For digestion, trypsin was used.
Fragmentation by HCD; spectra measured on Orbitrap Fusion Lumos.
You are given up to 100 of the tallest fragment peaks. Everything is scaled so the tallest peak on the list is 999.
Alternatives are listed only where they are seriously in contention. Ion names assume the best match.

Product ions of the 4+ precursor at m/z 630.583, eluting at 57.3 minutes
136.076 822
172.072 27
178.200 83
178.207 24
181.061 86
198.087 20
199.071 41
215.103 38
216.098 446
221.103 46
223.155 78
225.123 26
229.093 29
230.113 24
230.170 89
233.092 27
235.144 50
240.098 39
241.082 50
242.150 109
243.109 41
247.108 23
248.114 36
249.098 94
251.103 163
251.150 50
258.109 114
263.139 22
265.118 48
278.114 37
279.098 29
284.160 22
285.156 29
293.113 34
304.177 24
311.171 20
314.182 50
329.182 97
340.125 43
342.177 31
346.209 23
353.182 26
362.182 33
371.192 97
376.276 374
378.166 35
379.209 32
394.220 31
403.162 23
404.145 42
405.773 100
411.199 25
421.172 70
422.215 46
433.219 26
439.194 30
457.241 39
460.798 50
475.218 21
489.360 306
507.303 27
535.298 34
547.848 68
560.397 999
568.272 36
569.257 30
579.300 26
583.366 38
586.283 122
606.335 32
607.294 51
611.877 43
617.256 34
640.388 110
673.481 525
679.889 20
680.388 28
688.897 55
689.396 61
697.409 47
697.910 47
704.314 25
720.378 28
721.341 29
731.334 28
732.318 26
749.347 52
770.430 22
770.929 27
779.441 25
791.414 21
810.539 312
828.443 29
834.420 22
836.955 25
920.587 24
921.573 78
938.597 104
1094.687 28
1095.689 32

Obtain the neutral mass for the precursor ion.
Neutral mass = 4 × (m/z − 1.00728) = 2518.303 Da.

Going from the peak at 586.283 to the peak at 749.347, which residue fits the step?
For a gap of 163.064, the match is tyrosine (Y), with residue mass 163.063.

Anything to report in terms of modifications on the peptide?
Yes, namely a TMT 6/10/11-plex tag on K21.

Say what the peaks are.
y1 +K(tmt) = 376.276; y2 +L = 489.360; y3 +A = 560.397; y4 +I = 673.481; y5 +H = 810.539; y5 2+ = 405.773; y6 +Q = 938.597; y8 +GV = 1094.687; y8 2+ = 547.848; y9 2+ +A = 583.366; y10 2+ +G = 611.877; y11 2+ +G = 640.388; y12 2+ +N = 697.409; b2 +SQ = 216.098; b3 +I = 329.182; b4 +Q = 457.241; b5 +E = 586.283; b6 +Y = 749.347; y6-NH3 = 921.573; y12-NH3 2+ = 688.897; y13-NH3 2+ = 770.430; b2-H2O = 198.087; b2-NH3 = 199.071; b3-H2O = 311.171; b5-H2O = 568.272; b5-NH3 = 569.257; b6-H2O = 731.334; b6-NH3 = 732.318; internal NG = 172.072; internal VD = 215.103; internal HI-CO = 223.155; internal NGG = 229.093; internal QE-CO = 230.113; internal YV-CO = 235.144; internal QE-H2O = 240.098; internal QI = 242.150; internal GGAG = 243.109; internal DY-CO = 251.103; internal HI = 251.150; internal QE = 258.109; internal YV = 263.139; internal EY-CO = 265.118; internal YN = 278.114; internal DY = 279.098; internal GVQ = 285.156; internal EY = 293.113; internal IQE-H2O = 353.182; internal IQE = 371.192; internal YVD = 378.166; internal QHI = 379.209; internal QEY-H2O = 403.162; internal QEY = 421.172; internal GVQH = 422.215; Y immonium = 136.076; tag ion = 230.170; y12-NH3 2+ M+1 = 689.396; y12 2+ M+1 = 697.910; y13-NH3 2+ M+1 = 770.929; y8 M+1 = 1095.689

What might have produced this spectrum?
SQIQEYVDYNGGAGVQHIALK(tmt)
Probability correct: 99%